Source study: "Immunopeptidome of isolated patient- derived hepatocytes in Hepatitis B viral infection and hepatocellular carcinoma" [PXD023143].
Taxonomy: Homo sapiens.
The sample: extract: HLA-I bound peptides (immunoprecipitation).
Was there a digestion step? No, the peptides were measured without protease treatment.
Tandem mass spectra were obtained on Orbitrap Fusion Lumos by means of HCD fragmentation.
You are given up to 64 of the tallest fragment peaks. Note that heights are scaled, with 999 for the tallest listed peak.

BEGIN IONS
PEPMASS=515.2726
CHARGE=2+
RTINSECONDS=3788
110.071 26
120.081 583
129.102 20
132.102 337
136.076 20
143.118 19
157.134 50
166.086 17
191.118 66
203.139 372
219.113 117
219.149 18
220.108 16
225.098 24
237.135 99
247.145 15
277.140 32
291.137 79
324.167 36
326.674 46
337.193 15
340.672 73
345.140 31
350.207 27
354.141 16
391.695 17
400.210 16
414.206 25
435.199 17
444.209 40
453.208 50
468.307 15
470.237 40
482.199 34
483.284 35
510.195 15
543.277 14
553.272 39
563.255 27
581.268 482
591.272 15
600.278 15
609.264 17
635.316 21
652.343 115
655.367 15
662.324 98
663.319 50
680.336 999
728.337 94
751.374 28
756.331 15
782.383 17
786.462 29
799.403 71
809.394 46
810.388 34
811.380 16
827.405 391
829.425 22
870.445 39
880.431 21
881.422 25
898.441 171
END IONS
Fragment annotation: imm. H 110.071; imm. F 120.081; y1 132.102; int(FA-CO) 191.118; y2 203.139; int(FA) 219.113; int(VF-CO) 219.149; int(HS) 225.098; b2 237.135; int(VF) 247.145; b5++ 291.137; b3 324.167; b6++ 340.672; int(SEQ) 345.140; y3 350.207; int(HSE) 354.141; b7++ 414.206; b4-H2O 435.199; int(SEQV) 444.209; b4 453.208; int(HSEQ) 482.199; a5 553.272; b5-H2O 563.255; b5 581.268; a6 652.343; b6-H2O 662.324; b6 680.336; b7-H2O 809.394; b7 827.405; a8 870.445; b8-H2O 880.431; b8-NH3 881.422; b8 898.441
Best hit: VHSEQVFAL [secure, 99%]
Mods: none | Formula: C47H72N12O14 | Intensity explained: 84% | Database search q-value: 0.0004 | Order not shown by the fragments: V1-H2